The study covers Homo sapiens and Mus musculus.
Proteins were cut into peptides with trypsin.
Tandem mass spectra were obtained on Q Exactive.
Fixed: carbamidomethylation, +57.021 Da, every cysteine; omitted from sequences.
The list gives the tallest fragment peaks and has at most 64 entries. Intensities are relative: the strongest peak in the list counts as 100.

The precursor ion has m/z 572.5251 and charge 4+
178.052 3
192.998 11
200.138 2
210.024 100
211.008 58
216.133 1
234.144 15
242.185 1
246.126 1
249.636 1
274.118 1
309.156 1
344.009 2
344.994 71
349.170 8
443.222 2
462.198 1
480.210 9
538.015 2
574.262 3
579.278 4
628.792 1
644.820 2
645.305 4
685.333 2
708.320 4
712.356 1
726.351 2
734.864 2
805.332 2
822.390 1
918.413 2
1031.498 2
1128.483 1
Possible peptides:
1. AKQDMACLLKEYQEVMN[+0.9840]SK [very strong]
Modifications: deamidation on N17
Formula: C96H159N25O33S3
Calculated monoisotopic mass: 2286.0694 Da
Intensity explained: 20%
Bond coverage: 15 of 18
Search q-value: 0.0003
Measured neutral mass: 2286.071 Da
Order not fixed by the main ion series: A1-K2, Q3-D4, S18-K19
Peak annotations:
  234.144 y2
  349.170 y3
  480.210 y4
  579.278 y5
  708.320 y6
  1128.483 y9
  628.792 y10++
  685.333 y11++
  200.138 b2
  443.222 b4
  574.262 b5
  645.305 b6
  805.332 b7
  918.413 b8
  1031.498 b9
  644.820 b11++
  726.351 b12++
  216.133 y2-H2O
  462.198 y4-H2O